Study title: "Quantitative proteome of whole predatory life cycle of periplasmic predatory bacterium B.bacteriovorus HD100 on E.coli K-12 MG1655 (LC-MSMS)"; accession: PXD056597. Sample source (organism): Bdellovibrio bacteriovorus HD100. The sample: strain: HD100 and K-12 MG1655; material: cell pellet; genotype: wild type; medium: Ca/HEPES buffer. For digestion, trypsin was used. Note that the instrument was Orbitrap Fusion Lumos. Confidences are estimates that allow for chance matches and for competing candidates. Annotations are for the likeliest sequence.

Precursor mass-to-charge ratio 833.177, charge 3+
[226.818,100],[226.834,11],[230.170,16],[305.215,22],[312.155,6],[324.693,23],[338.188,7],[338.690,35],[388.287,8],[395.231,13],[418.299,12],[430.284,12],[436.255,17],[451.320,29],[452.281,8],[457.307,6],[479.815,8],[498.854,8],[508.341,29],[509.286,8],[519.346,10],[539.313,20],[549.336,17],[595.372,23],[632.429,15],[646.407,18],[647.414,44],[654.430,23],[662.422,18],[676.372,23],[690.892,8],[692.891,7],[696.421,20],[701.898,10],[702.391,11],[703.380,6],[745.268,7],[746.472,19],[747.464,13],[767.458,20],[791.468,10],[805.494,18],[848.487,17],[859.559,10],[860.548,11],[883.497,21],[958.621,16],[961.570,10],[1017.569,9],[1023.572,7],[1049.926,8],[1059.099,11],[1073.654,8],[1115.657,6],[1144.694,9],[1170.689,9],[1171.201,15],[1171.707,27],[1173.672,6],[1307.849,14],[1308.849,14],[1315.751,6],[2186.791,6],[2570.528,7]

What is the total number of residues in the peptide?
Peptide length = 14 residues.

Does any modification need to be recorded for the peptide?
Yes. Modification(s): a TMTpro tag on the N-terminus, a TMTpro tag on K13 and a TMTpro tag on K14.

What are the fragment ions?
451.320 y1 | 498.854 y3 2+ | 1307.849 y6 | 654.430 y6 2+ | 436.255 b1 | 549.336 b2 | 662.422 b3 | 791.468 b4 | 848.487 b5 | 961.570 b6 | 305.215 cleaved tag | 1308.849 y6 iso1

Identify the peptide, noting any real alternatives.
[TMTpro]-MLIEGLTQPVDLK[TMTpro]K[TMTpro]
Posterior probability: 0.99

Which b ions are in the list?
b1, b2, b3, b4, b5 and b6.

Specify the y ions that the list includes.
y1, y3 and y6.

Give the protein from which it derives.
Probable membrane protein (Bd0482, Q6MQI4), residues 1 to 14.

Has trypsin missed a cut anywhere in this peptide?
The enzyme failed to cut after K13, giving a count of 1.